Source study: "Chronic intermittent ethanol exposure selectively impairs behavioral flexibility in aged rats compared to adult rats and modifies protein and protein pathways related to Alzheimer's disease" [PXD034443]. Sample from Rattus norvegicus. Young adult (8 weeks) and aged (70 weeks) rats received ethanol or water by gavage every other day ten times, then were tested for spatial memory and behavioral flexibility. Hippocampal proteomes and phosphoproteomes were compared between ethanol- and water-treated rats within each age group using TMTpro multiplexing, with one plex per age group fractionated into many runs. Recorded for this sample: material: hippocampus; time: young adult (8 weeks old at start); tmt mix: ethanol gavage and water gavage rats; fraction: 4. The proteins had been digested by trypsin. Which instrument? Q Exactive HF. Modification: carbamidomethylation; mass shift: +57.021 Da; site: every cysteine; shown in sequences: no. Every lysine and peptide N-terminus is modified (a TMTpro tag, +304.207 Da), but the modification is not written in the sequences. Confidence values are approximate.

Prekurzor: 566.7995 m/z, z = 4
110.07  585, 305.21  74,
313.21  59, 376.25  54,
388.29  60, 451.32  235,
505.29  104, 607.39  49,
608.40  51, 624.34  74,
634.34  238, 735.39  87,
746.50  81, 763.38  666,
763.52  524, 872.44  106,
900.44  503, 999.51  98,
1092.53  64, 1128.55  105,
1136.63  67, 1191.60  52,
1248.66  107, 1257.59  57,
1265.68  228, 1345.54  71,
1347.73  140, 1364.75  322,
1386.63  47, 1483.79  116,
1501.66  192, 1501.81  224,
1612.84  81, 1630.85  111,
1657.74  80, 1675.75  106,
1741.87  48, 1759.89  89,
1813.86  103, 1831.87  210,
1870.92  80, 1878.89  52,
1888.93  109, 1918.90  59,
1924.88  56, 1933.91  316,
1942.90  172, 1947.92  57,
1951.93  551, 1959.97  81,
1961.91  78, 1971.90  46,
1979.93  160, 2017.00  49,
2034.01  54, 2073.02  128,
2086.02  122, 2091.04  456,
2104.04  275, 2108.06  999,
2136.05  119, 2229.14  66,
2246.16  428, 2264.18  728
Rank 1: AEEEHVEEEDRRK
Posterior probability: 99%
PTMs: only the fixed ones; Precursor mass error: -0.0 ppm; Intensity explained: 56%; Cleavages seen: 11 of 12; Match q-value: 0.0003; Precursor neutral mass: 2263.169 Da; Residues whose order the peaks leave open: none
Ions assigned:
mz,ion
2264.18,parent
763.38,b4
110.07,H immonium
763.52,y3
900.44,b5
1364.75,y8
634.34,b3
451.32,y1
1265.68,y7
1501.81,y9
1501.66,b10
1347.73,y8-NH3
1483.79,y9-H2O
1630.85,y10
1888.93,y12
1248.66,y7-NH3
872.44,a5
1128.55,b7
505.29,b2
1813.86,b12
999.51,b6
1759.89,y11
735.39,a4
746.50,y3-NH3
1612.84,y10-H2O
1870.92,y12-H2O
624.34,y7-H2O++
305.21,cleaved tag
1136.63,y6
313.21,int. RR
1257.59,b8
376.25,b1
1741.87,y11-H2O
1386.63,b9